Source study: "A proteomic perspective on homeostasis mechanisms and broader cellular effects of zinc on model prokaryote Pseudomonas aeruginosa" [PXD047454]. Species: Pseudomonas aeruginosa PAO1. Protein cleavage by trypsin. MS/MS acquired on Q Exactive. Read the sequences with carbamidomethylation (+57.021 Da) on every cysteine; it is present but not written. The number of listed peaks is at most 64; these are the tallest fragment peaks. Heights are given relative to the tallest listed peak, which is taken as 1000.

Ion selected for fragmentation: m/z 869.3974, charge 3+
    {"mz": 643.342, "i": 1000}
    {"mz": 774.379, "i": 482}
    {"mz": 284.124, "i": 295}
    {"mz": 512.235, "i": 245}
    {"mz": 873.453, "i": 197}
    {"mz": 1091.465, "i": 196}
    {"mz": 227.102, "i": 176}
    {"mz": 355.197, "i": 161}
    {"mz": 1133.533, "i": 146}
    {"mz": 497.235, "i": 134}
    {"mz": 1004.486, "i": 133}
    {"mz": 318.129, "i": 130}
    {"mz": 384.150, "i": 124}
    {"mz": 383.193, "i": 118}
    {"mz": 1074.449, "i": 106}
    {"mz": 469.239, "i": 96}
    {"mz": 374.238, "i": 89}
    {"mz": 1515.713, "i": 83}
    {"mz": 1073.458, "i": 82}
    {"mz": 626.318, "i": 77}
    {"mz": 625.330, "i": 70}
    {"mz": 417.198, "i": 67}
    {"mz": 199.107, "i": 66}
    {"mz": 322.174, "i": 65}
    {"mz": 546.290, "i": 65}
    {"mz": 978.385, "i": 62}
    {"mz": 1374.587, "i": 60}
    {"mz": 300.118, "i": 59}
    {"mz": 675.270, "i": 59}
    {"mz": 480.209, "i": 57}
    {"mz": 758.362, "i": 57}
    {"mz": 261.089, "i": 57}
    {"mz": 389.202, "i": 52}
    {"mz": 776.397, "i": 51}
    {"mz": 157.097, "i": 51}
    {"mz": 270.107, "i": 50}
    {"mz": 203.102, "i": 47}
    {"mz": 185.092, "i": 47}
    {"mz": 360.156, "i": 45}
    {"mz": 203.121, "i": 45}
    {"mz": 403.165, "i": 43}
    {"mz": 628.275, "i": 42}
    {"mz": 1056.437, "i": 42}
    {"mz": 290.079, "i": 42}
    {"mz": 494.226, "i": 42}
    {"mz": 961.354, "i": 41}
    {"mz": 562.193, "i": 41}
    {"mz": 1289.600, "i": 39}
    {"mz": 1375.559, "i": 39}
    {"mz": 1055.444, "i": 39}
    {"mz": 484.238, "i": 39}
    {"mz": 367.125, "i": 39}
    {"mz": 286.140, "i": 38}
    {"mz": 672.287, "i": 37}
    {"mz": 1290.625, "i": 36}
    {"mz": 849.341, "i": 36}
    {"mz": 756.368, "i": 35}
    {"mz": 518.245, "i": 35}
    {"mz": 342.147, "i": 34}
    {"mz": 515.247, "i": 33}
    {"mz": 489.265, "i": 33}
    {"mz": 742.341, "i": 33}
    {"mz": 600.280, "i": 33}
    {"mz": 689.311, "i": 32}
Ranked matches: {"TTDVTGNCELPEGVEMVMPGDNIK": "very strong"}
Elemental formula: C107H176N28O41S3
Precursor error: -0.2 ppm
Bonds covered: 17 of 23
Source protein: Elongation factor Tu (tufA, P09591)
Location: 338-361
Protein's organism: Pseudomonas aeruginosa
Order not shown by the fragments: G6-N7, P11-G13, N22-K24
Matched peaks:
374.238	y_3
489.265	y_4
546.290	y_5
643.342	y_6
322.174	y_6 2+
774.379	y_7
873.453	y_8
1004.486	y_9
1133.533	y_10
1515.713	y_14
758.362	y_14 2+
203.102	b_2
318.129	b_3
417.198	b_4
518.245	b_5
689.311	b_7
849.341	b_8
978.385	b_9
1091.465	b_10
1374.587	b_13
625.330	y_6-H2O
626.318	y_6-NH3
756.368	y_7-H2O
185.092	b_2-H2O
300.118	b_3-H2O
672.287	b_7-NH3
961.354	b_9-NH3
1073.458	b_10-H2O
1074.449	b_10-NH3
389.202	a_4
157.097	internal-GV
199.107	internal-PE-CO
227.102	internal-PE
261.089	internal-EM
270.107	internal-PGD
284.124	internal-PEG
286.140	internal-EGV
290.079	internal-CE
342.147	internal-VEM-H2O
360.156	internal-VEM
383.193	internal-PEGV
384.150	internal-PGDN
403.165	internal-CEL
497.235	internal-PGDNI
512.235	internal-PEGVE